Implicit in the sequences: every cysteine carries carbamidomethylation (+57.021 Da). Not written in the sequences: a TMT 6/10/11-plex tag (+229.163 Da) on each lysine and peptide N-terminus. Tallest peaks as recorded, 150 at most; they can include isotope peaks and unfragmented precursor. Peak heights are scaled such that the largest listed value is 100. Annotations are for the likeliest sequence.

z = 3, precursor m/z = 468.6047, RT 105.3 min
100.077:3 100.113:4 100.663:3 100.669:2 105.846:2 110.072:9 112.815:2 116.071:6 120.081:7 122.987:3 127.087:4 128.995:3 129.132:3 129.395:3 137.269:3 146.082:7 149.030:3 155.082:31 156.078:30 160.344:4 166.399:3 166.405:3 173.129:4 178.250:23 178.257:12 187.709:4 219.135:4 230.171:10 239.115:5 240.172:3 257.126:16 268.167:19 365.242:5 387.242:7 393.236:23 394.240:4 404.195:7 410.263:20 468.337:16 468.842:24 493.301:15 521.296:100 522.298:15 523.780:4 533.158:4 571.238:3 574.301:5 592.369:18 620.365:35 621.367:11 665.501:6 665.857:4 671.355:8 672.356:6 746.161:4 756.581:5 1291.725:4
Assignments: b2 521.30, b3 620.37, PG internal 155.08, y1 156.08, b1 393.24, IPG internal 268.17, a3 592.37, y2 257.13, a2 493.30, b2 isotope 522.30, b3 isotope 621.37, cleaved tag 230.17, imm(H) 110.07, y6 671.36, imm(F) 120.08, y3 404.20, y6 isotope 672.36, y2-H2O 239.12, y5 574.30, a1 365.24, PG-CO internal 127.09, b1 isotope 394.24, reporter ion 129.13
Suggested sequence: YQVIPGLFTH
Confidence: confident, 99%
Alternative assignments: -
PTMs: only the fixed ones | Chemical formula: C65[13C]4H103N14[15N]O16 | Taxon: Desulfitobacterium hafniense | Cleavage: one end was not made by the enzyme | Stretches of unproven order: G6-L7

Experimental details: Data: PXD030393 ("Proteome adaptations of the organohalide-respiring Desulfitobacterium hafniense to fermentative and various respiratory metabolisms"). The sample is from Desulfitobacterium hafniense DCB-2. Sample details: strain: DCB-2; material: cells; extract: OFF-Gel peptide fraction; fraction: 10. Proteolysis: trypsin. Fragmentation was carried out by HCD, with Orbitrap Fusion Lumos as the instrument.